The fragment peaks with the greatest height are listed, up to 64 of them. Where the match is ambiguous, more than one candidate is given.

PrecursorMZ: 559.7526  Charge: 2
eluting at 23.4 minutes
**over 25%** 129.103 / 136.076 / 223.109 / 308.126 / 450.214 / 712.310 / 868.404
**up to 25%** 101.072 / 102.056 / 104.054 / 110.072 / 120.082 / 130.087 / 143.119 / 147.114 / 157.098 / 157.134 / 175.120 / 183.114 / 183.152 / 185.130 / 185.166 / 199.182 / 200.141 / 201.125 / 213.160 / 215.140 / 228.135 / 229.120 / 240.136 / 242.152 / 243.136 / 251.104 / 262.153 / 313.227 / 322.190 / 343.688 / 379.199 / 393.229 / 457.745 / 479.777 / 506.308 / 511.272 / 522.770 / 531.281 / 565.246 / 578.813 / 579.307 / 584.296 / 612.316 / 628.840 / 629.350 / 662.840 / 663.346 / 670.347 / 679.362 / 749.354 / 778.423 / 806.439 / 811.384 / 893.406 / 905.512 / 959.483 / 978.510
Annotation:
imm. M 104.054
imm. F 120.082
int. GV-28 129.103
imm. Y 136.076
int. GV 157.098
y1 175.120
a2 223.109
b2 251.104
y2 262.153
b3 308.126
y4 450.214
y5 565.246
y6 712.310
y7 811.384
y8 868.404
Likeliest peptide: SYGVFDGMSR - firm
Molecular formula: C48H71N13O16S; Calculated mass: 1117.4862 Da; Bonds covered: 7 of 9; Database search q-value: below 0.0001; Protein match: Spore cortex biosynthesis protein, YabQ-like (DEACI_0537, A0A8S0VVP4); Position in protein: 81-90; Protein's organism: Acididesulfobacillus acetoxydans; Precursor neutral mass: 1117.491 Da; Stretches of unproven order: S1-Y2, G7-M8

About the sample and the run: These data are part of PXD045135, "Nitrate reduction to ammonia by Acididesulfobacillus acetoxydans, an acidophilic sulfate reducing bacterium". Species sampled: Acididesulfobacillus acetoxydans. Experimental condition: strain: DSM 29876; material: cells; medium: anoxic basal medium with glycerol and yeast extract; time: mid-exponential phase; treatment: nitrate as electron acceptor (20 mM nitrate). Proteolysis was carried out with trypsin. Fragmentation: HCD; instrument: Orbitrap Exploris 480.